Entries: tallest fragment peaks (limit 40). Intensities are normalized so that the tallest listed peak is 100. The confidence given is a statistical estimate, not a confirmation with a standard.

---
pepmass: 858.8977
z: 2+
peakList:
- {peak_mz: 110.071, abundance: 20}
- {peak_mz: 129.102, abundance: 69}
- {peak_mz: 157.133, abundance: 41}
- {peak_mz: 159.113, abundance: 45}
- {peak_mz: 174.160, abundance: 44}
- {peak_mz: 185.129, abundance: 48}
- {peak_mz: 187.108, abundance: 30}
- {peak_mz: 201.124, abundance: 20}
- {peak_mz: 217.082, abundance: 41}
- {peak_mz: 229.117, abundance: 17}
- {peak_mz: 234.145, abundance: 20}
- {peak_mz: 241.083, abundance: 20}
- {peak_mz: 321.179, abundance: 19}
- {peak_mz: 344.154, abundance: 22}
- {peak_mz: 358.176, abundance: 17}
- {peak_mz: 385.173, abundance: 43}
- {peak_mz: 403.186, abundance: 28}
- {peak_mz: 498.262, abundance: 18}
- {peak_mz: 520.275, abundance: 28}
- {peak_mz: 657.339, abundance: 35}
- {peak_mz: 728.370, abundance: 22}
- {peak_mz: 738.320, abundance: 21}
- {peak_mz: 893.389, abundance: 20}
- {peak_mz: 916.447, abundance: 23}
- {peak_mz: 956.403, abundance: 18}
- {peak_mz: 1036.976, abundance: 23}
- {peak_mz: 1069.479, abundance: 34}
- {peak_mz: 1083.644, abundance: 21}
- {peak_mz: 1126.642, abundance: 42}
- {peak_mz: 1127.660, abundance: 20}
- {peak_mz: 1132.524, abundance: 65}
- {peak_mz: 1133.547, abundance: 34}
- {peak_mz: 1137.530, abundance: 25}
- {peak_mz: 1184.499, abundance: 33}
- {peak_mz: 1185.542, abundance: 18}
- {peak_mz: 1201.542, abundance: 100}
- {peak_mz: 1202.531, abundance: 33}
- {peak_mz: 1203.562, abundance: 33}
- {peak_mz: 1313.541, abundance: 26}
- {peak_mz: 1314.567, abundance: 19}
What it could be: {"GDLDLASESTAHAQSSK": "probable"}
Modified residues: none; Elemental formula: C69H113N21O30; Theoretical neutral mass: 1715.7962 Da; Backbone bonds with an ion: 8 of 16; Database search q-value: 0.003; Precursor neutral mass: 1715.781 Da; Residues whose order the peaks leave open: G1-L5, S7-E8, S9-T10, A13-Q14, S16-K17
Peak annotations:
234.145,y2+
321.179,y3+
520.275,y5+
657.339,y6+
728.370,y7+
916.447,y9+
1132.524,y11+
1203.562,y12+
129.102,y1-H2O+
1185.542,y12-H2O+
110.071,imm H

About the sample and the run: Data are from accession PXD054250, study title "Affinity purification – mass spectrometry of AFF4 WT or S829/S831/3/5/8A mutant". The origin of the sample is Homo sapiens. Peptides were produced with trypsin as the protease. Instrument of acquisition: Orbitrap Fusion Lumos. Fragments with a clear isotope pattern were recalculated as singly charged ions.